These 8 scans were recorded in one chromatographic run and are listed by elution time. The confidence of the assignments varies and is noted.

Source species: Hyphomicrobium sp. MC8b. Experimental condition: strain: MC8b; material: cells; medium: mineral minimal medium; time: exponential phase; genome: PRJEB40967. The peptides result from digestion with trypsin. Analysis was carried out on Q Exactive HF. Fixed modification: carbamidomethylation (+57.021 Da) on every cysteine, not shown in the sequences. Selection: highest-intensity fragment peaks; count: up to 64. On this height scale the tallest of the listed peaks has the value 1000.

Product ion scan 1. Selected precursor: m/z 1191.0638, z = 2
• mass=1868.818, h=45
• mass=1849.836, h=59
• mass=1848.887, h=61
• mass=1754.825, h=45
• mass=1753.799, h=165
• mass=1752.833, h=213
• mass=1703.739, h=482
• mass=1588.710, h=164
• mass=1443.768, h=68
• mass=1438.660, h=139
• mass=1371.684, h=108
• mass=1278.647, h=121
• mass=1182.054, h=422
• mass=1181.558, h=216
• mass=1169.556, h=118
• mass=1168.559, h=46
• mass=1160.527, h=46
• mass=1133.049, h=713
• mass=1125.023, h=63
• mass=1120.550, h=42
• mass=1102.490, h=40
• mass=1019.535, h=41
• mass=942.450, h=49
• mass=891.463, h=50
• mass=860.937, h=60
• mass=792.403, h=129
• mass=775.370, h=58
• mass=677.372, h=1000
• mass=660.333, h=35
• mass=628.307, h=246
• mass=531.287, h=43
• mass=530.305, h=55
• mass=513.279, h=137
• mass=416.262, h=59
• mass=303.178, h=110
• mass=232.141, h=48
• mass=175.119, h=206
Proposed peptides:
1. DAIGRDWQCGTTQVDFNLAGR at M+1	secure, 99%
Peak identities: 175.119 y1; 232.141 y2; 303.178 y3; 416.262 y4; 530.305 y5; 677.372 y6; 792.403 y7; 891.463 y8; 1019.535 y9; 1278.647 y12; 1438.660 y13; 1752.833 y15; 1133.049 y20++; 513.279 b5; 628.307 b6; 942.450 b8; 1102.490 b9; 1588.710 b14; 1703.739 b15; 775.370 y7-NH3; 1849.836 y16-H2O; 1181.558 parent-H2O++; 1182.054 parent-NH3++

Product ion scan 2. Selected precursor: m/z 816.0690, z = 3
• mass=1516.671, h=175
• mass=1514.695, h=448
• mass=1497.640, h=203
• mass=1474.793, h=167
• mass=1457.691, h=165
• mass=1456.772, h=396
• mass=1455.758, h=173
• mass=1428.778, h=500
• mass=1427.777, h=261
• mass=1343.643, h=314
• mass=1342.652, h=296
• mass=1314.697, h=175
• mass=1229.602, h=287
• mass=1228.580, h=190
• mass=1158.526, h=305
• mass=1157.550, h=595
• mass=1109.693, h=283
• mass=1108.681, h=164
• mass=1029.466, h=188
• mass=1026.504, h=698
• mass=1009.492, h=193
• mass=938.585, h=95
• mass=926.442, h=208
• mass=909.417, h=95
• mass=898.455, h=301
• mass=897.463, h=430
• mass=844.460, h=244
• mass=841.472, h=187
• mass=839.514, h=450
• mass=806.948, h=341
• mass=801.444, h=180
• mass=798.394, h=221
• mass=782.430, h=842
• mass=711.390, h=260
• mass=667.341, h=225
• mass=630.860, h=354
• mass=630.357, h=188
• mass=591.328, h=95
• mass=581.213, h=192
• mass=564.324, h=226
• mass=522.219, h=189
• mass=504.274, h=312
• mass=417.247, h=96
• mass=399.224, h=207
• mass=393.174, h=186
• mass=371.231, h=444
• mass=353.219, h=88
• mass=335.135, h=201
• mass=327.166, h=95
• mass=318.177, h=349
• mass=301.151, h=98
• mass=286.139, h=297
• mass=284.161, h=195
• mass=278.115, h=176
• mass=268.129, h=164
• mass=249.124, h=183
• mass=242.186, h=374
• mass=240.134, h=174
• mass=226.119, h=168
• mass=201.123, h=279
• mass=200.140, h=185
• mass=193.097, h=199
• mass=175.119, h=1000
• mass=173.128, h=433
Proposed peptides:
1. LKELGYNLGDNAMEDAFNRFK at M+1	secure, 99%
Peak identities: 564.324 y4; 711.390 y5; 782.430 y6; 897.463 y7; 1026.504 y8; 1157.550 y9; 1228.580 y10; 1514.695 y13; 242.186 b2; 371.231 b3; 1009.492 y8-NH3; 1497.640 y13-NH3; 1029.466 y18-NH3++; 353.219 b3-H2O; 286.139 internal LGD; 335.135 internal GYN

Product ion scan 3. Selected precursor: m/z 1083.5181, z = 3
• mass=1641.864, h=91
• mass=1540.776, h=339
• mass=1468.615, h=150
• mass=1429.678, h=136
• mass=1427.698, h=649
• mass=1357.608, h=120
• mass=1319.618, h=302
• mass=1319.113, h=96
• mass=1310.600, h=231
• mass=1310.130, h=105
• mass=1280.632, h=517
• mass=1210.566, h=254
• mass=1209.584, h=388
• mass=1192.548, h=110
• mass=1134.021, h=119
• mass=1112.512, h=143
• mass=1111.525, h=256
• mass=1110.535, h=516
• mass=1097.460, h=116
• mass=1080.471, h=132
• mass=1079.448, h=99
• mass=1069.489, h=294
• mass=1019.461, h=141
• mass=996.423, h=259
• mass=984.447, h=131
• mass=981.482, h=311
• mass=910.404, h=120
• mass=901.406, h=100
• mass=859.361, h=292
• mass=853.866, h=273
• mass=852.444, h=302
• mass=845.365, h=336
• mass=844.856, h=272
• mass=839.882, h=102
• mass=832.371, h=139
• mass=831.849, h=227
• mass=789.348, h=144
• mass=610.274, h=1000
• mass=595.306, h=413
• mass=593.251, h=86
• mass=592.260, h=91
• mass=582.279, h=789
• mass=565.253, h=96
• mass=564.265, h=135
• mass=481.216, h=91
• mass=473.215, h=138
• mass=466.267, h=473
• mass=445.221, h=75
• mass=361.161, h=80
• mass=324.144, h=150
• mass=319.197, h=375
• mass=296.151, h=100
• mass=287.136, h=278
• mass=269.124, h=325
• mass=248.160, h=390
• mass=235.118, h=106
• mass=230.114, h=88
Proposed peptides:
1. GTQWHP(ox)GAGVGMGTDHTIFAVEEGTVEFATK at M+2	uncertain, 55%
2. GTQWHPGAGVGM(ox)GTDHTIFAVEEGTVEFATK at M+2	uncertain, 40%
The peaks do not settle the modification site.
Peak identities (first sequence): 248.160 y2; 319.197 y3; 466.267 y4; 595.306 y5; 852.444 y8; 981.482 y9; 1110.535 y10; 1209.584 y11; 1280.632 y12; 1427.698 y13; 1540.776 y14; 1641.864 y15; 1319.113 y26++; 287.136 b3; 473.215 b4; 610.274 b5; 1468.615 b15; 853.866 b17++; 910.404 b18++; 1019.461 b20++; 1111.525 y21-H2O++; 1310.130 y26-H2O++; 1310.600 y26-NH3++; 269.124 b3-H2O; 592.260 b5-H2O; 593.251 b5-NH3; 844.856 b17-H2O++; 845.365 b17-NH3++; 901.406 b18-H2O++; 445.221 a4; 582.279 a5; 230.114 internal TQ; 296.151 internal WH-CO; 324.144 internal WH; 565.253 internal QWHP(ox); 1319.618 y26++ M+1

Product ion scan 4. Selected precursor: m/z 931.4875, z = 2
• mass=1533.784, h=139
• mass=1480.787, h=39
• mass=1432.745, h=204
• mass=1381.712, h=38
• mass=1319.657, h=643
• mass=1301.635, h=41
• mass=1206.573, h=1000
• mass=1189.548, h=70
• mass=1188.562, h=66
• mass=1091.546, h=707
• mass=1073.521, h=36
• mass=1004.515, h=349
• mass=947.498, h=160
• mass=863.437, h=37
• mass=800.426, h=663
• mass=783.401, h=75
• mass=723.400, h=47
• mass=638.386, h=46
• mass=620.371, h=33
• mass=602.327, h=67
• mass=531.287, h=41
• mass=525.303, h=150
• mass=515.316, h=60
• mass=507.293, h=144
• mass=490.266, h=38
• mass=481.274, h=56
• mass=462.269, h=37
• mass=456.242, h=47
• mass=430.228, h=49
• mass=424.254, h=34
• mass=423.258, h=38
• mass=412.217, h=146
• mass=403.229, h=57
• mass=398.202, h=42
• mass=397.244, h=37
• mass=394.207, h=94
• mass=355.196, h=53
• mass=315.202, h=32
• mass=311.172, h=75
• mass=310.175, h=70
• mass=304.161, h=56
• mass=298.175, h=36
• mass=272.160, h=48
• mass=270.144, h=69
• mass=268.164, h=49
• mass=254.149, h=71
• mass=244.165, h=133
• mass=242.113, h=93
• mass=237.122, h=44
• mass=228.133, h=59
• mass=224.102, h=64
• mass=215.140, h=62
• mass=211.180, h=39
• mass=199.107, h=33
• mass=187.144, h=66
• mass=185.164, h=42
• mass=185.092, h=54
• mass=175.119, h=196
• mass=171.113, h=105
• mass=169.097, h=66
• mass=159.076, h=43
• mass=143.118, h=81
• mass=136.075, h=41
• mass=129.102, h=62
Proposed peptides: not identified

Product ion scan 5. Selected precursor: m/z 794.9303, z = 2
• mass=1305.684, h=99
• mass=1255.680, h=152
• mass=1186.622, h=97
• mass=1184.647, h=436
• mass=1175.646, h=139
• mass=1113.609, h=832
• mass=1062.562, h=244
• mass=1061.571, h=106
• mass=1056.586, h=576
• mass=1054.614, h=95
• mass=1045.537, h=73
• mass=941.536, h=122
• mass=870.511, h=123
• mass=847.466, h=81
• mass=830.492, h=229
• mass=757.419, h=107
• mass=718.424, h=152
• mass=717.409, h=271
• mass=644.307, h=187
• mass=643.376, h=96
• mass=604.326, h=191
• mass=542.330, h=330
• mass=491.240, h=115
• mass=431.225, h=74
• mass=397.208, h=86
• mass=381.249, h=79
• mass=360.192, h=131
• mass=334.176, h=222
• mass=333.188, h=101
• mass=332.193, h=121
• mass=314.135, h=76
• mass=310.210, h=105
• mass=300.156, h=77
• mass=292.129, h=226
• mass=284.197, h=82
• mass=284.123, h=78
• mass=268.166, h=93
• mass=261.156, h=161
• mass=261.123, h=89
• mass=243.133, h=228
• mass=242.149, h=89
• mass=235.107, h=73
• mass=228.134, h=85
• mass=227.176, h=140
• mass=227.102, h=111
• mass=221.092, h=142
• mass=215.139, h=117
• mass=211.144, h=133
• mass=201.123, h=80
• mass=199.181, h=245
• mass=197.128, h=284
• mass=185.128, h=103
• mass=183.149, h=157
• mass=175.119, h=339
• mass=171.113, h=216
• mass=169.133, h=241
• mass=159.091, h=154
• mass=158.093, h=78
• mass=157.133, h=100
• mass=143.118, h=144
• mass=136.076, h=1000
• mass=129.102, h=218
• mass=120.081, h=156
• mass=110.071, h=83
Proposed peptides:
1. LGYAAGPE(me)VLINAMR	uncertain, 45%
2. other	uncertain, 55%
Peak identities: 175.119 y1; 491.240 y4; 604.326 y5; 717.409 y6; 1056.586 y9; 1113.609 y10; 1184.647 y11; 1255.680 y12; 171.113 b2; 334.176 b3; 158.093 y1-NH3; 143.118 a2; 199.181 internal LI-CO; 215.139 internal E(me)V-CO; 221.092 internal GY; 227.176 internal LI; 228.134 internal IN; 235.107 internal YA; 243.133 internal E(me)V; 292.129 internal GYA; 397.208 internal GPE(me)V; 136.076 imm. Y

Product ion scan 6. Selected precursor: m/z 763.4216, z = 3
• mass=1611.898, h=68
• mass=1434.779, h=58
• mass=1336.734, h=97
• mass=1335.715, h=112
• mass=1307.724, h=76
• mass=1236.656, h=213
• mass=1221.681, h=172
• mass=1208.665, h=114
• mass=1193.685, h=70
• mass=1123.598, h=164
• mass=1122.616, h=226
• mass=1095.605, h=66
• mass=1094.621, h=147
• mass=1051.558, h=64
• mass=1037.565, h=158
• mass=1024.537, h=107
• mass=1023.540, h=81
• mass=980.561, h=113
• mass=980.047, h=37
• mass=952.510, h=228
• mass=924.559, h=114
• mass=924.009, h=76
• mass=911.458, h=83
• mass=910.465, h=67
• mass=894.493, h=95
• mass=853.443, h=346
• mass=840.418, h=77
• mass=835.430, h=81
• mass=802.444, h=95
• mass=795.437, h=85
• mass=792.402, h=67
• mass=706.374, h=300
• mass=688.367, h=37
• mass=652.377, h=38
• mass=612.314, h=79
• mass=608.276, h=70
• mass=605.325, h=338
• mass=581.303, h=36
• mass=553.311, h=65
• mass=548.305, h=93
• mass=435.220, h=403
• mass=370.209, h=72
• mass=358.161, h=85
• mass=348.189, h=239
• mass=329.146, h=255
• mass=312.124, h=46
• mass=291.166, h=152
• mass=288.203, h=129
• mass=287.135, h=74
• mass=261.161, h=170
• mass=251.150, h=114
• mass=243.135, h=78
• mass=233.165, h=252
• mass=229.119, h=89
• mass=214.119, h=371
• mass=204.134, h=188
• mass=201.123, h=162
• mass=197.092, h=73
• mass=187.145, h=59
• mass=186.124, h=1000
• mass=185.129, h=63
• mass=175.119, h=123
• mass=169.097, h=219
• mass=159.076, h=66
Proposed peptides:
1. NVDLEIPRDALVVFTGLSGSGK at M+1	probable, 90%
Peak identities: 204.134 y2; 291.166 y3; 348.189 y4; 435.220 y5; 548.305 y6; 605.325 y7; 706.374 y8; 853.443 y9; 952.510 y10; 802.444 y16++; 980.047 y19++; 1037.565 y20++; 214.119 b2; 329.146 b3; 1236.656 b11; 688.367 y8-H2O; 835.430 y9-H2O; 197.092 b2-NH3; 186.124 a2; 1208.665 a11; 159.076 internal TG; 185.129 internal AL; 201.123 internal LS; 229.119 internal DL; 243.135 internal LE; 358.161 internal DLE; 553.311 internal PRDAL; 652.377 internal PRDALV

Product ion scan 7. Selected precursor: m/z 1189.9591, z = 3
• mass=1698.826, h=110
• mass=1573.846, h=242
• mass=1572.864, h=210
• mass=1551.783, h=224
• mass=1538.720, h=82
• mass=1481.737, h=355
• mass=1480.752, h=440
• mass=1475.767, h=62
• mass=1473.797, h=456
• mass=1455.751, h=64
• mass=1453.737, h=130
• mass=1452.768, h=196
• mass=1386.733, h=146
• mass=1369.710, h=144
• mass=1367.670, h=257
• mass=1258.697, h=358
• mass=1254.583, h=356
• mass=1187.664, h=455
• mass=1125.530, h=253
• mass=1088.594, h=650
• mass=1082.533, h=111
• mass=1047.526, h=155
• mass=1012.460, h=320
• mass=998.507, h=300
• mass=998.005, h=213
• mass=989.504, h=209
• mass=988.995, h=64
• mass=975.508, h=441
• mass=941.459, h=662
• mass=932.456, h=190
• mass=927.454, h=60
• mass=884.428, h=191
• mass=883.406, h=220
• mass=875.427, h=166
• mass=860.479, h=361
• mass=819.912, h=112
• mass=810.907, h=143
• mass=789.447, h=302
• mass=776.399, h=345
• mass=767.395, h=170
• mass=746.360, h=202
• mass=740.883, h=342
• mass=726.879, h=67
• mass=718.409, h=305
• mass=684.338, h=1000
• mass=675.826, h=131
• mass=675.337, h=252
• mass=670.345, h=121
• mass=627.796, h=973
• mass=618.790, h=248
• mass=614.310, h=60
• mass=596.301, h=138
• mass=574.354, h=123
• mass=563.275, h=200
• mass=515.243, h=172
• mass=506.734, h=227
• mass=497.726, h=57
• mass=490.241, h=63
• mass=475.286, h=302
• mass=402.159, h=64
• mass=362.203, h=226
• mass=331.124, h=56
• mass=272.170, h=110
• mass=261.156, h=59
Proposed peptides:
1. EFGRQQHEIELIASENIVSQAVLDAAGSVLTNK at M+1	secure, 99%
Peak identities: 261.156 y2; 362.203 y3; 475.286 y4; 574.354 y5; 718.409 y7; 789.447 y8; 860.479 y9; 975.508 y10; 1088.594 y11; 1187.664 y12; 1258.697 y13; 1473.797 y15; 1572.864 y16; 490.241 b4; 746.360 b6; 883.406 b7; 1012.460 b8; 506.734 b8++; 1125.530 b9; 563.275 b9++; 1254.583 b10; 627.796 b10++; 1367.670 b11; 684.338 b11++; 1480.752 b12; 740.883 b12++; 1551.783 b13; 776.399 b13++; 819.912 b14++; 884.428 b15++; 941.459 b16++; 998.005 b17++; 1047.526 b18++; 1453.737 b27++; 497.726 b8-H2O++; 618.790 b10-H2O++; 675.337 b11-H2O++; 675.826 b11-NH3++; 767.395 b13-H2O++; 810.907 b14-H2O++; 875.427 b15-H2O++; 932.456 b16-H2O++; 988.995 b17-H2O++; 1082.533 b19-NH3++; 331.124 internal SEN; 402.159 internal ASEN; 989.504 b17-H2O++ M+1; 998.507 b17++ M+1

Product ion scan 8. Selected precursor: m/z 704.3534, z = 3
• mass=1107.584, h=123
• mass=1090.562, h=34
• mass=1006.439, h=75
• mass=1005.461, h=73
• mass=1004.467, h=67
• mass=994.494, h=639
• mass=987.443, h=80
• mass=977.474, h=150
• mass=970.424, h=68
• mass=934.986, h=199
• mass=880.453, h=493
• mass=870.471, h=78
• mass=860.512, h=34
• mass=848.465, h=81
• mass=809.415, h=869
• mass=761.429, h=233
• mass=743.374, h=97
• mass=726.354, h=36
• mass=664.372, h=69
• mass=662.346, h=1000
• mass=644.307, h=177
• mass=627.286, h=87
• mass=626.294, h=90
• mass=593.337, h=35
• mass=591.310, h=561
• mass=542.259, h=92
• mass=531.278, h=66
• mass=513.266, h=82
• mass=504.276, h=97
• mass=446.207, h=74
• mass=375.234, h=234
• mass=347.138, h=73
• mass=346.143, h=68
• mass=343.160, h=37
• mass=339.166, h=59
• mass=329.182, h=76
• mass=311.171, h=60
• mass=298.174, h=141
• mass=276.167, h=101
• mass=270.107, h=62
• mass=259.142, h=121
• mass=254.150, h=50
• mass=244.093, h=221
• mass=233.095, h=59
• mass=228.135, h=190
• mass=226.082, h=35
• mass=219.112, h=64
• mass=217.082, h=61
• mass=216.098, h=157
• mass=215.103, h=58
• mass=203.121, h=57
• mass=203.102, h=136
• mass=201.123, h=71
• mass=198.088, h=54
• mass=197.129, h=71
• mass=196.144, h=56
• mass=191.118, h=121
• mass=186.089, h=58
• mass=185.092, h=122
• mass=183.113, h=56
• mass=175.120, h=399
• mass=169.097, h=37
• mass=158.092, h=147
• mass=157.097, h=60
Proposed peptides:
1. NTITTMVDQLNAFASEVTR	favoured, 75%
2. other	outside chance, 25%
Peak identities: 175.120 y1; 276.167 y2; 375.234 y3; 504.276 y4; 591.310 y5; 662.346 y6; 809.415 y7; 880.453 y8; 994.494 y9; 1107.584 y10; 216.098 b2; 329.182 b3; 531.278 b5; 1004.467 b9; 158.092 y1-NH3; 259.142 y2-NH3; 977.474 y9-NH3; 1090.562 y10-NH3; 198.088 b2-H2O; 311.171 b3-H2O; 513.266 b5-H2O; 644.307 b6-H2O; 743.374 b7-H2O; 987.443 b9-NH3; 183.113 internal VT-H2O; 185.092 internal TT-H2O; 186.089 internal NA; 191.118 internal AF-CO; 201.123 internal VT; 203.102 internal TT; 215.103 internal VD; 217.082 internal SE; 219.112 internal AF; 228.135 internal LN; 233.095 internal TM; 244.093 internal DQ; 343.160 internal VDQ; 346.143 internal MVD